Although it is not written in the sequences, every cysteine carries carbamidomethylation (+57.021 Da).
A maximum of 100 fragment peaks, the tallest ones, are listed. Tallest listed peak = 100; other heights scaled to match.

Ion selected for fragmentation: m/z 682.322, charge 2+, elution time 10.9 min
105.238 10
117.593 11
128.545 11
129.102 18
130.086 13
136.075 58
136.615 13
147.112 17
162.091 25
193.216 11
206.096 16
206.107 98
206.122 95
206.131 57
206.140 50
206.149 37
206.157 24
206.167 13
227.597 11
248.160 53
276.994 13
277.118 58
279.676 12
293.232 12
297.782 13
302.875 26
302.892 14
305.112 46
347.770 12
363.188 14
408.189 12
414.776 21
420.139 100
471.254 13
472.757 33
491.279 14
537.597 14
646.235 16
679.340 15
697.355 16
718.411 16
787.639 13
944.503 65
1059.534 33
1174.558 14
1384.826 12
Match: (+26.02)-YDDPEVQKDTK
Posterior probability: 0.90
Mods: an acetaldehyde adduct on the N-terminus
Protein: Stress-70 protein, mitochondrial (Hspa9, P38647)
Protein positions: 128-138
Order not fixed by the main ion series: P4-E5, V6-Q7
Annotated peaks: [(129.102, "y1-H2O"), (130.086, "y1-NH3"), (136.075, "Y immonium"), (147.112, "y1"), (162.091, "a1"), (248.160, "y2"), (277.118, "a2"), (305.112, "b2"), (363.188, "y3"), (420.139, "b3"), (471.254, "int. VQKD"), (472.757, "y8(2+)"), (491.279, "y4"), (646.235, "b5"), (697.355, "int. PEVQKD"), (718.411, "y6"), (944.503, "y8"), (1059.534, "y9"), (1174.558, "y10")]

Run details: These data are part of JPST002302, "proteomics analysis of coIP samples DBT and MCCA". Species of origin: Mus musculus. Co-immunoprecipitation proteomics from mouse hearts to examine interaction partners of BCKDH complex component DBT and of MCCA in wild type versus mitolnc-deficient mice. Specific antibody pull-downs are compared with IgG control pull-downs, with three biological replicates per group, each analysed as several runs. Conditions of this sample: genotype: wild type; treatment: IgG control pull-down. Digested with trypsin. Spectra were recorded on Q Exactive using HCD fragmentation.